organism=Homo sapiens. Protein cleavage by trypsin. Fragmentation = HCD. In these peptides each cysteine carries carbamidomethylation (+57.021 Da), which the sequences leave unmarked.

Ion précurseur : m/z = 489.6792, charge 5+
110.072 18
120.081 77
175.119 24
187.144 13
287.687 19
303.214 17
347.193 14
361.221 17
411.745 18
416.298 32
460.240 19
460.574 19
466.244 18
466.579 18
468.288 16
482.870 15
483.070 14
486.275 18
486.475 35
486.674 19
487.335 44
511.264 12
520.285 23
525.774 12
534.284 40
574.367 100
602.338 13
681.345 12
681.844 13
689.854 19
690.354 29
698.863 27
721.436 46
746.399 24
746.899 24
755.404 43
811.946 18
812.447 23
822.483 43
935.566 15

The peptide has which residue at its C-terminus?
That is arginine (R).

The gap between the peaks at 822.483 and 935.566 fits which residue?
The distance between the peaks is 113.083, which fits the residue mass of leucine or isoleucine (L/I), 113.084.

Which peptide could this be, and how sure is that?
KRDLQTSTHVETLLTFSALKR [very high, 99%]

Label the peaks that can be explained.
175.119 → y1
303.214 → y2
416.298 → y3
487.335 → y4
574.367 → y5
287.687 → y5(2+)
721.436 → y6
361.221 → y6(2+)
822.483 → y7
411.745 → y7(2+)
935.566 → y8
468.288 → y8(2+)
534.284 → b9(2+)
698.863 → b12(2+)
466.244 → b12(3+)
755.404 → b13(2+)
811.946 → b14(2+)
525.774 → b9-NH3(2+)
689.854 → b12-H2O(2+)
690.354 → b12-NH3(2+)
746.399 → b13-H2O(2+)
746.899 → b13-NH3(2+)
486.275 → precursor-NH3(5+)
110.072 → imm(H)
120.081 → imm(F)
466.579 → b12(3+) iso1
486.475 → precursor-NH3(5+) iso1
486.674 → precursor-NH3(5+) iso2
812.447 → b14(2+) iso1

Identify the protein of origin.
Disintegrin and metalloproteinase domain-containing protein 17 (ADAM17, P78536), residues 57 to 77.

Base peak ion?
For m/z 574.367, the assignment is y5: the last 5 residues (SALKR), charge 1+.